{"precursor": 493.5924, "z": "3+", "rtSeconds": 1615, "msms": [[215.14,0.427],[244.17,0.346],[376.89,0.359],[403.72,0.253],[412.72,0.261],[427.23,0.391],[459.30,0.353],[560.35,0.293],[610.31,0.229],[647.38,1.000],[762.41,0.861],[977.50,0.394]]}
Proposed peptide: MKELSQDSTGRVK, very high
PTMs: none
Molecular formula: C60H107N19O22S
Calculated mass: 1477.7559 Da
Precursor error: -0.3 ppm
Matched intensity: 61%
Bonds covered: 6 of 12
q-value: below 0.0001
Fragment annotation: y_4 = 459.30 | y_5 = 560.35 | y_11^2 = 610.31 | y_6 = 647.38 | y_7 = 762.41 | y_9 = 977.50

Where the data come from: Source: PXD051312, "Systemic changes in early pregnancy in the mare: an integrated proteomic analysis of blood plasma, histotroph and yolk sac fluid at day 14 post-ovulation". Sample organism: Equus caballus. The proteins had been digested by trypsin. Fragment ions were generated by HCD.